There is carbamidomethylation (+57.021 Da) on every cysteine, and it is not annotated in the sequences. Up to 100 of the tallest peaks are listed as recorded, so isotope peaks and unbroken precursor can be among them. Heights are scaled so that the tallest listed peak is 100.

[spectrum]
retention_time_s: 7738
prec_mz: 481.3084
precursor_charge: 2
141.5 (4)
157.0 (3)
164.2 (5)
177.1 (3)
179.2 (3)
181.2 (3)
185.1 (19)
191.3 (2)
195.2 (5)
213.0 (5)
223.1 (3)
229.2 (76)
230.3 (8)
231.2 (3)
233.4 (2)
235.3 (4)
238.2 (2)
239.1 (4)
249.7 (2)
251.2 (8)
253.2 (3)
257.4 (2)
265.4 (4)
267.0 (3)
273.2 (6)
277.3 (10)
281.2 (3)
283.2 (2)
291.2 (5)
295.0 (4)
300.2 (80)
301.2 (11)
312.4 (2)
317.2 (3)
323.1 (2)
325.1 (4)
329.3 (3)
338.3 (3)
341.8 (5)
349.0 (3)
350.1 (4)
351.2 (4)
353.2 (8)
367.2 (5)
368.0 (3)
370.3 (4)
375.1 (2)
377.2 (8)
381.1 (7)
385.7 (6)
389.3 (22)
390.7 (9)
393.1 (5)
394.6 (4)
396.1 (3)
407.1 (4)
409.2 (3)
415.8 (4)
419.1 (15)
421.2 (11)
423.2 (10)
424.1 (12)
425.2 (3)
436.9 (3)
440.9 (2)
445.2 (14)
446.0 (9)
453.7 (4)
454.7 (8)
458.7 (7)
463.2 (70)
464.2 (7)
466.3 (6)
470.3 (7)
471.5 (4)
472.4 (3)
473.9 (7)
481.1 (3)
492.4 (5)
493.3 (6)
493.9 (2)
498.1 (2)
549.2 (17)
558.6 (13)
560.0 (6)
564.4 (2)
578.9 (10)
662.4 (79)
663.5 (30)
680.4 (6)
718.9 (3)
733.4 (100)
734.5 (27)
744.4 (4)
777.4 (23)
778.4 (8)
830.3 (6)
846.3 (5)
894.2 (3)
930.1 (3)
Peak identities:
- y2 +PL, 229.2
- y3 +A, 300.2
- y5 +GL, 470.3
- y7 +PL, 680.4
- y8 +P, 777.4
- b2 +AL, 185.1
- b5 +PPL, 492.4
- b6 +G, 549.2
- b7 +L, 662.4
- b8 +A, 733.4
- b7 13C, 663.5
- b8 13C, 734.5
- y8 13C, 778.4
Peptide: ALPPLGLAPL
How sure: secure
Other possibilities: -
PTMs: none
Share of listed intensity explained: 48%
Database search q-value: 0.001
Neutral mass: 960.602 Da

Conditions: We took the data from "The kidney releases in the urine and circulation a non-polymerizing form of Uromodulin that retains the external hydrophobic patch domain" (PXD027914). Sample species: Homo sapiens. Recorded for this sample: method: Orbitrap Fusion Lumos, chymotrypsin digest, CID. Protease used: chymotrypsin. Precursor fragmentation: CID. MS2 resolution: low (0.5 m/z tolerance).